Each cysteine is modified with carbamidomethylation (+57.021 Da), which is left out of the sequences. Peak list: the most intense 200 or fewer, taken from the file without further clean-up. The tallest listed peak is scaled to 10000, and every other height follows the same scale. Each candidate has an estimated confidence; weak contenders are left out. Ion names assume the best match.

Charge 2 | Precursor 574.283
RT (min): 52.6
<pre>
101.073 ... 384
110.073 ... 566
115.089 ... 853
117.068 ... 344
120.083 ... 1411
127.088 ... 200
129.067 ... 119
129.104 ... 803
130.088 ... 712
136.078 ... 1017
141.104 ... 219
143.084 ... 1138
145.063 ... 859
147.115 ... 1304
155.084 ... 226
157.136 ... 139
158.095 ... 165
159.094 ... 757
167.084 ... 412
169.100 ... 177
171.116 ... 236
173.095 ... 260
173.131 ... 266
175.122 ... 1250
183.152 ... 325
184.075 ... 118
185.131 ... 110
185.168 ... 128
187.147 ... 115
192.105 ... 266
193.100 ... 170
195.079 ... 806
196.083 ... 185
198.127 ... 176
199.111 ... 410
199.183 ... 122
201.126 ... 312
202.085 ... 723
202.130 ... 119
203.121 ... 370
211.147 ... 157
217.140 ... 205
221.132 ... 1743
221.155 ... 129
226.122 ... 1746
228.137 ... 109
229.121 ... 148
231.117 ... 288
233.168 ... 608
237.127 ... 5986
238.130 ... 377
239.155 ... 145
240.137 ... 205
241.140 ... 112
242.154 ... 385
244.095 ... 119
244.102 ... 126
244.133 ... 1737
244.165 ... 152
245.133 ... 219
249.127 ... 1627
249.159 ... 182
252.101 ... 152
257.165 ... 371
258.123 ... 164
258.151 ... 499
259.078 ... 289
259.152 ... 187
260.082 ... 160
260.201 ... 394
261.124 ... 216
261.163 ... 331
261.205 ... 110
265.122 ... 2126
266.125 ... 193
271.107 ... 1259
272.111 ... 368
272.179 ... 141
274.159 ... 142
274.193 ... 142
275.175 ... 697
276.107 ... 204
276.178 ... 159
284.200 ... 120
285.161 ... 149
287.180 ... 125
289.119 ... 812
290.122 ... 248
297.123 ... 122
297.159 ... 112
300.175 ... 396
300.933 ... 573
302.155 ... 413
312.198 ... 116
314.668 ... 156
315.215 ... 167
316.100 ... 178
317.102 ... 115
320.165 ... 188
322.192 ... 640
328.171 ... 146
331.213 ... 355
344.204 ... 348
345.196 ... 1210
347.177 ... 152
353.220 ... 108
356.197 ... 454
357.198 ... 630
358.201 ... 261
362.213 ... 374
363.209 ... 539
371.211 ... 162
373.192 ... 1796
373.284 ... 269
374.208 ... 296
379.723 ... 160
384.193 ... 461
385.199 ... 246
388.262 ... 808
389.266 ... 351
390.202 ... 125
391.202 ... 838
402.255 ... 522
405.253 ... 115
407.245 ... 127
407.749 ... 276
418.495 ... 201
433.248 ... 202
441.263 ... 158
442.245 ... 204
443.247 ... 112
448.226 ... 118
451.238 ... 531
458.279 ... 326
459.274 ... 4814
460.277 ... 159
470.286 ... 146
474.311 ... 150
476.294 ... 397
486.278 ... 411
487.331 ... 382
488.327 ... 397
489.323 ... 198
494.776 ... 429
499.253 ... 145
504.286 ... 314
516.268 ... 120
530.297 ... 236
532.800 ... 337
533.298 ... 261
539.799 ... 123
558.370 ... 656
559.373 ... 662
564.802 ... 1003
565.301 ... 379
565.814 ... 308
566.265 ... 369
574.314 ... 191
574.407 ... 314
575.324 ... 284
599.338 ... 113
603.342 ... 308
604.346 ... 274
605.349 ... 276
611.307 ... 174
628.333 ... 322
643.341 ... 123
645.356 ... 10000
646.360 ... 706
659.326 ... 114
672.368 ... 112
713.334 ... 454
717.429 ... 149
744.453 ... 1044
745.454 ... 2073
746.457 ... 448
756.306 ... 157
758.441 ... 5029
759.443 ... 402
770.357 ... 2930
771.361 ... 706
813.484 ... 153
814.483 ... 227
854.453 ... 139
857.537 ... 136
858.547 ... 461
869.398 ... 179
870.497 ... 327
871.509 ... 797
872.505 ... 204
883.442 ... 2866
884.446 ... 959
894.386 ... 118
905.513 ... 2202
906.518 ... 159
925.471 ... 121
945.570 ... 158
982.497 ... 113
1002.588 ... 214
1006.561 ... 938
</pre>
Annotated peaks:
* 175.122 = y1 +R
* 322.192 = y2 +F
* 451.238 = y3 +E
* 566.265 = y4 +D
* 713.334 = y5 +F
* 770.357 = y6 +G
* 883.442 = y7 +L
* 265.122 = b2 +TY
* 158.095 = y1-NH3
* 237.127 = a2
* 120.083 = immonium F
* 136.078 = immonium Y
* 238.130 = a2 iso1
* 266.125 = b2 iso1
* 771.361 = y6 iso1
* 884.446 = y7 iso1
Leading candidate: TYLGFDEFR [99%]
Modified residues: none
Molecular formula: C54H74N12O16
Calculated monoisotopic mass: 1146.5346 Da
Cleavages seen: 7 of 8
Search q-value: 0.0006
Likely co-fragmented peptide: AATFIWGAGVR/2 at m/z 574.82, with b2 143.084, b3 244.133, y2 274.193, y3 331.213, b4 391.202, y4 402.255, y5 459.274, b5 504.286, y6 645.356, y7 758.441, y8 905.513, y9 1006.561

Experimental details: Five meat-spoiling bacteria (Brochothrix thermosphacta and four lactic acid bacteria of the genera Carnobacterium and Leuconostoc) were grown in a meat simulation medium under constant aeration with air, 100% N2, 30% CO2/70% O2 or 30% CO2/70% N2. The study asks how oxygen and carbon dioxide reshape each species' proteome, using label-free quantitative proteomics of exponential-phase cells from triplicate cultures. Recorded for this sample: material: bacterial cells; medium: meat simulation medium; time: exponential growth phase. Enzyme: trypsin. Fragment spectra were generated by HCD and measured on Q Exactive HF-X.